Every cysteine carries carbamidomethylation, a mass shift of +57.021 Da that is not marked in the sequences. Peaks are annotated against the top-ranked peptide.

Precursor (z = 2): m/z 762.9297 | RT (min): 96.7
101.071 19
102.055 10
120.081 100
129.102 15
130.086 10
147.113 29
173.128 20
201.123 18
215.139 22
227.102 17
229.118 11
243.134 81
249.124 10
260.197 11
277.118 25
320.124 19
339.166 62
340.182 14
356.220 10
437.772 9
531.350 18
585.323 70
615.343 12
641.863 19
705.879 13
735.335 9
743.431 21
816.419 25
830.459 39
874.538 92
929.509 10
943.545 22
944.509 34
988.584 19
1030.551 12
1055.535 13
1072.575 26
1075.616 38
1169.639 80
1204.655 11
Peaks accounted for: 102.06 [imm(E)] | 129.10 [y1-H2O] | 130.09 [y1-NH3] | 147.11 [y1] | 215.14 [a2] | 243.13 [b2] | 356.22 [b3] | 585.32 [y11^2] | 641.86 [y12^2] | 743.43 [y7] | 830.46 [y8] | 943.55 [y9] | 1169.64 [y11]
Peptide: IELPEISPILGSEK, 0.99
Modified residues: none | Theoretical neutral mass: 1523.8447 Da | Mass error: +0.1 ppm | Explained intensity: 39% | Backbone bonds with an ion: 6 of 13 | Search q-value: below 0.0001 | Measured neutral mass: 1523.845 Da | Residues the ladder does not order: I1-E2, P4-E5, P8-E13
Probable second peptide in the scan: GDFESNPFVTAVLK (2+, m/z 762.39): 260.20 [y2] | 320.12 [b3] | 531.35 [y5] | 874.54 [y8] | 988.58 [y9] | 1075.62 [y10] | 1204.66 [y11]

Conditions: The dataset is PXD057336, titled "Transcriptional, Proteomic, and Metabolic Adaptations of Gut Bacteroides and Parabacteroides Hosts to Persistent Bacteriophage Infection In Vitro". Digestion enzyme: trypsin. Spectra were acquired by HCD fragmentation; the instrument was Orbitrap Exploris 480.